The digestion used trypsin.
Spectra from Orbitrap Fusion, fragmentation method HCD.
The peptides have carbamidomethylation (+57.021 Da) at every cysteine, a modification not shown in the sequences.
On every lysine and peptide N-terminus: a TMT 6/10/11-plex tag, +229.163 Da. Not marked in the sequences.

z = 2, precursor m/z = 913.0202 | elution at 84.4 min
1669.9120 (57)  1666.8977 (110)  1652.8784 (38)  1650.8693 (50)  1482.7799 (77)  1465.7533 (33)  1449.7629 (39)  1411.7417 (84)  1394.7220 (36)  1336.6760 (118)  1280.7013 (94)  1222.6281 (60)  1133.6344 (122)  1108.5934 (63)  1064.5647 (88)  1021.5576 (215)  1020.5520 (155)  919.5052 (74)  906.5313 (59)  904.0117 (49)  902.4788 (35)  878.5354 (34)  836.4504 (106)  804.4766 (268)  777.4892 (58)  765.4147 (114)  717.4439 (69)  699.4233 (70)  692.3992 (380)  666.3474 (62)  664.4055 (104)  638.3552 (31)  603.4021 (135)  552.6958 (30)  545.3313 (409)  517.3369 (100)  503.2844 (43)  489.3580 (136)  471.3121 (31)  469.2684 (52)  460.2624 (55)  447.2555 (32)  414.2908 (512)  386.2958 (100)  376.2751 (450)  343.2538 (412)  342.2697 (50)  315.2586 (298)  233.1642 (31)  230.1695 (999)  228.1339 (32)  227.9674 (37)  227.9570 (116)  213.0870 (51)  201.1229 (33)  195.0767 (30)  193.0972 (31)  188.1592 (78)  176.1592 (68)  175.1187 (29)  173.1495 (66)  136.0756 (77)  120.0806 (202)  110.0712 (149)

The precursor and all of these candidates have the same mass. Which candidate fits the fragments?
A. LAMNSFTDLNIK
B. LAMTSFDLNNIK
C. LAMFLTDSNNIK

C (LAMFLTDSNNIK).

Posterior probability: 0.99
Peak labels: 120.0806 is imm. F; 228.1339 is NI internal; 230.1695 is intact tag; 315.2586 is a1; 343.2538 is b1; 376.2751 is y1; 386.2958 is a2; 414.2908 is b2; 489.3580 is y2; 517.3369 is a3; 545.3313 is b3; 603.4021 is y3; 664.4055 is a4; 692.3992 is b4; 717.4439 is y4; 804.4766 is y5; 878.5354 is a6; 902.4788 is y6-NH3; 904.0117 is precursor-H2O++; 906.5313 is b6; 919.5052 is y6; 1020.5520 is y7; 1021.5576 is b7; 1108.5934 is b8; 1133.6344 is y8; 1222.6281 is b9; 1280.7013 is y9; 1336.6760 is b10; 1394.7220 is y10-NH3; 1411.7417 is y10; 1449.7629 is b11; 1465.7533 is y11-NH3; 1482.7799 is y11